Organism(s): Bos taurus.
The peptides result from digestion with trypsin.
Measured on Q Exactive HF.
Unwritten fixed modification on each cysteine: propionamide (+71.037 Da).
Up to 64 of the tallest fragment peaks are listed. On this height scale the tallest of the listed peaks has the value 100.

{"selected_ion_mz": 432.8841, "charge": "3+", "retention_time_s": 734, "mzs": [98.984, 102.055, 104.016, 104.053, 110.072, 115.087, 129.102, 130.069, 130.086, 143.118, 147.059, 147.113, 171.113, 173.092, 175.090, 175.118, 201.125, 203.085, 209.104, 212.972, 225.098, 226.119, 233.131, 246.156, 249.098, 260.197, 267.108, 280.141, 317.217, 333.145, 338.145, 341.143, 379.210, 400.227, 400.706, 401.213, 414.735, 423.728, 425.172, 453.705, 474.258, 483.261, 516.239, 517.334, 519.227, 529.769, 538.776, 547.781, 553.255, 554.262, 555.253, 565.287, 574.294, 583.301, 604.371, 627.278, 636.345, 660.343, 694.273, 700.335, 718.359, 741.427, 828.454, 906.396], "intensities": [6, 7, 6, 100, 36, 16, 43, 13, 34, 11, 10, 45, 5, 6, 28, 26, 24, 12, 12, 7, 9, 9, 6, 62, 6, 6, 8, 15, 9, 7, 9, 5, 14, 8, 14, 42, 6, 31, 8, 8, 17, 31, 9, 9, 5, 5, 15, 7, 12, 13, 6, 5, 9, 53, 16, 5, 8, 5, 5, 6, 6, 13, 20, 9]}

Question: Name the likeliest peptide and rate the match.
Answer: MAEHSHSSLGIK (99%)

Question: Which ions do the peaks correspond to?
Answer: Imm-E (102.055); Imm-M (104.053); Imm-H (110.072); y1-18 (129.102); y1-17 (130.086); LG-28 internal (143.118); y1 (147.113); LG internal (171.113); a2 (175.090); SL internal (201.125); b2 (203.085); HS internal (225.098); EH-18 internal (249.098); y2 (260.197); EH internal (267.108); y3 (317.217); AEH internal (338.145); y8(2+) (414.735); b8-18(2+) (425.172); y9-18(2+) (474.258); y9(2+) (483.261); y5 (517.334); b10(2+) (519.227); y10-18(2+) (538.776); y10(2+) (547.781); y11-18(2+) (574.294); y11(2+) (583.301); y6 (604.371); y7 (741.427); y8 (828.454)
Looks chimeric with: AHAVCPQDPER (3+), giving y1 (175.118); b2 (209.104); b3 (280.141); b4 (379.210); y3 (401.213); y4 (516.239); b5 (553.255)